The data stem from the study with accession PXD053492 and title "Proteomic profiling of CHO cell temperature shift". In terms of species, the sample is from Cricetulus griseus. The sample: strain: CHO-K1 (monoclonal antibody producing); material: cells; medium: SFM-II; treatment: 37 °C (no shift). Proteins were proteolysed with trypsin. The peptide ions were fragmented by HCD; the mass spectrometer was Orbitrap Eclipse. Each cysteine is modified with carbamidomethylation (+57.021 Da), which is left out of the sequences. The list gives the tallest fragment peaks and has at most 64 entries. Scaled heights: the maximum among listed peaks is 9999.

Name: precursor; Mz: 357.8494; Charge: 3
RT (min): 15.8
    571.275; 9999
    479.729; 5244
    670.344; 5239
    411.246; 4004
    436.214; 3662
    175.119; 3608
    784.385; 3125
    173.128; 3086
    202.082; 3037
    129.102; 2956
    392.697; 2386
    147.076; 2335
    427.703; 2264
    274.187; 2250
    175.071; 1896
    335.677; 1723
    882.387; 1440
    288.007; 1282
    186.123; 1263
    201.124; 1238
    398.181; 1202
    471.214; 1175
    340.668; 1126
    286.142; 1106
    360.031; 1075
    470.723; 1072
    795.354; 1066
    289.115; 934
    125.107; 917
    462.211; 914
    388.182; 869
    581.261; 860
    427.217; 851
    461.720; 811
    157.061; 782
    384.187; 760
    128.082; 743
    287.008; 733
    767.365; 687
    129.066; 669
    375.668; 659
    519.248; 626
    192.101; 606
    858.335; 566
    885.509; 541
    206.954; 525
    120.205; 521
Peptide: LSSNVCHVR
How sure: almost certain
Elemental formula: C43H74N16O14S | Calculated monoisotopic mass: 1070.5291 Da | Explained intensity: 74% | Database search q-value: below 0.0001 | Measured neutral mass: 1070.526 Da | Order taken from the database: none
Peak identities: 147.076 is SS-28 internal, 157.061 is SS-18 internal, 173.128 is a2, 175.071 is SS internal, 175.119 is y1, 201.124 is b2, 202.082 is SN internal, 274.187 is y2, 286.142 is y4(2+), 289.115 is SSN internal, 335.677 is y5(2+), 384.187 is b4-18, 388.182 is SSNV internal, 392.697 is y6(2+), 411.246 is y3, 427.703 is y7-17(2+), 436.214 is y7(2+), 470.723 is y8-18(2+), 471.214 is y8-17(2+), 479.729 is y8(2+), 571.275 is y4, 670.344 is y5, 767.365 is y6-17, 784.385 is y6